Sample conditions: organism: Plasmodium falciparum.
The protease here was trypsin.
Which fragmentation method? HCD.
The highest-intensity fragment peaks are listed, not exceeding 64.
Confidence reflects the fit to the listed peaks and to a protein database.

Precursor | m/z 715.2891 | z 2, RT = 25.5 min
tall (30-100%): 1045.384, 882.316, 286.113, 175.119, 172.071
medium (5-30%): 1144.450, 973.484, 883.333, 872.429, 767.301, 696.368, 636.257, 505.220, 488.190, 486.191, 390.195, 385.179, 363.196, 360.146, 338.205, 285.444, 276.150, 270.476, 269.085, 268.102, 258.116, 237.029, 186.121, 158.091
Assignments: 172.07 b2, 258.12 a3, 268.10 b3-18, 269.09 b3-17, 276.15 y2, 286.11 b3, 385.18 b4, 390.20 y3, 488.19 y4-17, 505.22 y4, 636.26 y5, 767.30 y6, 882.32 y7, 1045.38 y8, 1144.45 y9
Suggested sequence: NGNVYDMMDNEK (0.99)
Modified residues: none
Elemental formula: C57H88N16O23S2
Calculated mass: 1428.5650 Da
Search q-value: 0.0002
Observed mass: 1428.564 Da